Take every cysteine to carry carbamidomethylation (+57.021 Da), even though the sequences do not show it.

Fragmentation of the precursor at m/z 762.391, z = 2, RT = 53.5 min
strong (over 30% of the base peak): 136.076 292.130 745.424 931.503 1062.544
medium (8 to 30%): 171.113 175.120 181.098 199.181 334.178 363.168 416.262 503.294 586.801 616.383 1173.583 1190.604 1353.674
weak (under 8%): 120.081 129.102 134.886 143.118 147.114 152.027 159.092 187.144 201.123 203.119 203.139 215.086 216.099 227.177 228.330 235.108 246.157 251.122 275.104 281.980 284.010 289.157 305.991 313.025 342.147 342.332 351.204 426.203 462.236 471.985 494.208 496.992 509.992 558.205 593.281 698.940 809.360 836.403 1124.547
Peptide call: VAYQMWELSAVAR (confidence 99%)
Chemical formula: C69H106N18O19S
Calculated monoisotopic mass: 1522.7602 Da
Matched intensity: 82%
Cleavages seen: 10 of 12
Protein match: Annexin A6 (ANXA6, P08133)
Protein positions: 338-350
Organism: Homo sapiens
Stretches of unproven order: V1-A2, A10-V11
Annotation:
  175.120 y1+
  246.157 y2+
  416.262 y4+
  503.294 y5+
  616.383 y6+
  745.424 y7+
  931.503 y8+
  1062.544 y9+
  1190.604 y10+
  1353.674 y11+
  171.113 b2+
  334.178 b3+
  462.236 b4+
  593.281 b5+
  1173.583 y10-NH3+
  586.801 y10-H2O++
  143.118 a2+
  201.123 internal LS
  235.108 internal AY
  292.130 internal YQ
  363.168 internal AYQ
  494.208 internal AYQM
  136.076 imm. Y
  159.092 imm. W

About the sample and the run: organism=Homo sapiens. Method used for fragmentation: HCD.